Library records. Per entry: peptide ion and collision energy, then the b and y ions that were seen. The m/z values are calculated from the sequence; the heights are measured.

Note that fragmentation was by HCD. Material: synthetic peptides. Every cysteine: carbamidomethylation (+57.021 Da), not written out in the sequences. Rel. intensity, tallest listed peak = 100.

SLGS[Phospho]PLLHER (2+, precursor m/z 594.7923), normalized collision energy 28
175.1190	16	y1
201.1234	44	b2
258.1448	6	b3
304.1616	21	y2
382.7243	20	y6^2+
425.1432	5	b4
441.2205	55	y3
466.2235	11	y7^2+
494.7342	33	y8^2+
551.2762	14	y9^2+
554.3045	40	y4
667.3886	11	y5
748.3641	4	b7
764.4413	100	y6
885.4230	5	b8
988.4612	41	y8
1014.4656	3	b9

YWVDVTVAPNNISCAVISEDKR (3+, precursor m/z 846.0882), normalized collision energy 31
175.1190	8	y1
303.2139	21	y2
350.1499	44	b2
418.2408	3	y3
449.2183	5	b3
547.2834	3	y4
564.2453	8	b4
634.3155	14	y5
639.3295	1	y11^2+
663.3137	3	b5
696.3510	5	y12^2+
747.3995	15	y6
753.3725	5	y13^2+
764.3614	2	b6
801.8989	41	y14^2+
837.4174	30	y15^2+
846.4680	100	y7
886.9516	4	y16^2+
917.5051	5	y8
937.4755	7	y17^2+
987.0096	2	y18^2+
1044.5232	5	y19^2+
1077.5358	7	y9
1094.0574	4	y20^2+
1164.5677	33	y10
1277.6519	5	y11
1391.6947	4	y12
1505.7377	2	y13
1602.7904	19	y14
1673.8275	4	y15

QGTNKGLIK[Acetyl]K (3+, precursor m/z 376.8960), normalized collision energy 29
147.1128	38	y1
186.0873	2	b2
215.6548	7	y3^2+
272.1969	2	y4^2+
317.2183	100	y2
364.7551	12	y6^2+
421.7766	13	y7^2+
430.3024	70	y3
472.3004	6	y8^2+
500.8111	11	y9^2+
543.3865	20	y4
600.4079	47	y5
728.5029	5	y6
812.4625	2	b8